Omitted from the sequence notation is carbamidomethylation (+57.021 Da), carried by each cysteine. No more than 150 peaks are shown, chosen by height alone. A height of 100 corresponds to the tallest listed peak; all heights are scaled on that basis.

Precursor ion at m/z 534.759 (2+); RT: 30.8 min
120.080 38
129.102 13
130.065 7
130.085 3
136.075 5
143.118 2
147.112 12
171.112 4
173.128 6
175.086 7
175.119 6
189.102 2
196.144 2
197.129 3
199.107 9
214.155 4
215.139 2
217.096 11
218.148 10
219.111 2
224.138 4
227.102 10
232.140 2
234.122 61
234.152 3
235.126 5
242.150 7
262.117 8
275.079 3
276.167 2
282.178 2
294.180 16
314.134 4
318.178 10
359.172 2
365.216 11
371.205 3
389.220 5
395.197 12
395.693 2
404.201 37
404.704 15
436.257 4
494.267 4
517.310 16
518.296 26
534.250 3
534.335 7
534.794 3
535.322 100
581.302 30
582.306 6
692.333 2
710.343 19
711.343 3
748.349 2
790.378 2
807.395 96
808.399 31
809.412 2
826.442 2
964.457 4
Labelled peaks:
175.119	y1 +R
232.140	y2 +G
395.197	y3 +Y
494.267	y4 +V
581.302	y5 +S
710.343	y6 +E
807.395	y7 +P
404.201	y7 2+
262.117	b2 +NF
359.172	b3 +P
692.333	y6-H2O
395.693	y7-NH3 2+
234.122	a2
199.107	PE-CO internal
227.102	PE internal
314.134	PES internal
120.080	Imm-F
136.075	Imm-Y
235.126	a2 13C
404.704	y7 2+ 13C
582.306	y5 13C
711.343	y6 13C
808.399	y7 13C
Best candidate: NFPESVYGR (99%)
Modifications: none
Cleavages seen: 7 of 8
Taxon: Caenorhabditis elegans
Observed mass: 1067.503 Da
Order not fixed by the main ion series: N1-F2

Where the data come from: Sample from Caenorhabditis elegans. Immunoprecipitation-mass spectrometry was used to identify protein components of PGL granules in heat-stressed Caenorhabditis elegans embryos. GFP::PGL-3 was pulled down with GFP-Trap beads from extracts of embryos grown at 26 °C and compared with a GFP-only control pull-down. Sample conditions: material: embryos; treatment: heat stress (26 °C); extract: GFP-Trap immunoprecipitation. Digestion enzyme: trypsin. Spectra were acquired by HCD fragmentation; the instrument was Orbitrap Exploris 480.